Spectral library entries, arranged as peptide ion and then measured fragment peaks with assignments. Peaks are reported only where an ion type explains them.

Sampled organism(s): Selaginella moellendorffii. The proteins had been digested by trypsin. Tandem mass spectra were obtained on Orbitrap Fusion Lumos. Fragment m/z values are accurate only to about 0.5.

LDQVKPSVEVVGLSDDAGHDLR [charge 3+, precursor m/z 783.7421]
288.32 | 15% = y_2; 456.40 | 9% = b_4; 578.39 | 15% = y_11^2+; 597.53 | 10% = y_5
628.09 | 8% = y_12^2+; 746.53 | 9% = y_21^3+; 883.91 | 51% = y_17^2+; 898.57 | 12% = y_8
947.91 | 27% = y_18^2+; 985.70 | 40% = y_9; 986.68 | 17% = y_9 iso1; 996.85 | 21% = b_9
997.69 | 11% = b_9 iso1; 1031.98 | 100% = b_20^2+; 1088.43 | 8% = b_21^2+; 1095.77 | 13% = b_10
1098.77 | 12% = y_10; 1155.80 | 24% = y_11; 1254.87 | 8% = y_12
Est. probability: 99%

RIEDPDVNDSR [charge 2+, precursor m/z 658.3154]
262.30 | 23% = y_2; 514.40 | 88% = b_4; 515.43 | 13% = b_4 iso1; 590.33 | 39% = y_5
591.40 | 7% = y_5 iso1; 649.69 | 28% = precursor-H2O^2+; 726.47 | 23% = b_6; 727.40 | 9% = b_6 iso1
802.54 | 100% = y_7; 803.55 | 31% = y_7 iso1; 825.58 | 9% = b_7; 917.65 | 8% = y_8
1054.74 | 65% = b_9; 1055.70 | 26% = b_9 iso1
Est. probability: 99%

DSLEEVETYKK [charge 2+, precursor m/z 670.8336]
298.21 | 7% = b_3-H2O; 513.53 | 8% = y_8^2+; 539.45 | 18% = y_4; 540.26 | 6% = y_4 iso1
569.97 | 52% = y_9^2+; 574.36 | 9% = b_5; 613.56 | 32% = y_10^2+; 650.60 | 14% = y_5-H2O
651.59 | 18% = y_5-NH3; 662.05 | 100% = precursor-H2O^2+; 767.60 | 28% = y_6; 768.78 | 7% = y_6 iso1
878.66 | 6% = y_7-H2O; 896.62 | 40% = y_7; 897.67 | 24% = y_7 iso1; 903.48 | 8% = b_8
1007.72 | 10% = y_8-H2O; 1025.78 | 34% = y_8; 1026.89 | 9% = y_8 iso1; 1048.64 | 7% = b_9-H2O
Est. probability: 99%